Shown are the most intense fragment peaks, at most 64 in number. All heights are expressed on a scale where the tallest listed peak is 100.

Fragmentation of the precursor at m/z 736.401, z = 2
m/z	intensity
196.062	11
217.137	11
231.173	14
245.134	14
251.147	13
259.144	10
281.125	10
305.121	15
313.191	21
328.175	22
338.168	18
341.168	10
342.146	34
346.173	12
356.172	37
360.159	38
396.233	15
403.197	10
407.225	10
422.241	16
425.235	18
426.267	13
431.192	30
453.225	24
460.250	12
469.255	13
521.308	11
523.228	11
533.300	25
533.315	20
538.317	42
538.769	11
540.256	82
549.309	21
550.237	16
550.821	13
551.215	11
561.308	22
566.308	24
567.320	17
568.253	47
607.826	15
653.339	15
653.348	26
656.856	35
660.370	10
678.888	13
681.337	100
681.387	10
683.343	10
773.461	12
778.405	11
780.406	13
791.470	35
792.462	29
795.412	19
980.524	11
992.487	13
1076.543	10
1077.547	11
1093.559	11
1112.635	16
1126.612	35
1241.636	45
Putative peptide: DPFAHLPKSTFVL
Chance of being right: 99%
Modifications: none
Calculated monoisotopic mass: 1470.7871 Da
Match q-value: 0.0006
Precursor neutral mass: 1470.787 Da
Ion assignments: 681.337 = b6 | 540.256 = a5 | 568.253 = b5 | 1241.636 = b11 | 360.159 = b3 | 356.172 = internal FAH | 791.470 = y7 | 342.146 = b3-H2O | 431.192 = b4 | 453.225 = internal PFAH | 566.308 = y5 | 550.237 = b5-H2O | 1112.635 = y10 | 653.339 = a6 | 396.233 = y7(2+) | 231.173 = y2 | 678.888 = y12(2+) | 469.255 = internal FAHL | 773.461 = y7-H2O | 521.308 = y9(2+) | 538.769 = b10-H2O(2+) | 1077.547 = b10-NH3 | 660.370 = internal PKSTFV | 1076.543 = b10-H2O | 341.168 = b6(2+) | 403.197 = a4

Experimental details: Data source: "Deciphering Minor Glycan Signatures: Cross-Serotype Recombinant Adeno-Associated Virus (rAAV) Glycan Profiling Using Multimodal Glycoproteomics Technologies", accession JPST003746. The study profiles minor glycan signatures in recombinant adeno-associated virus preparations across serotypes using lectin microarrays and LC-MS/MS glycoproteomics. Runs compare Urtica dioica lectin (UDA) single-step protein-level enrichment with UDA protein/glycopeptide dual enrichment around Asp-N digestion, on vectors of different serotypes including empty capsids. Sample conditions: organism: adeno-associated virus (recombinant vector); strain: AAV serotype 5; material: purified recombinant AAV vector preparation. Proteins were cut into peptides with Asp-N. Instrument used: timsTOF fleX MALDI-2.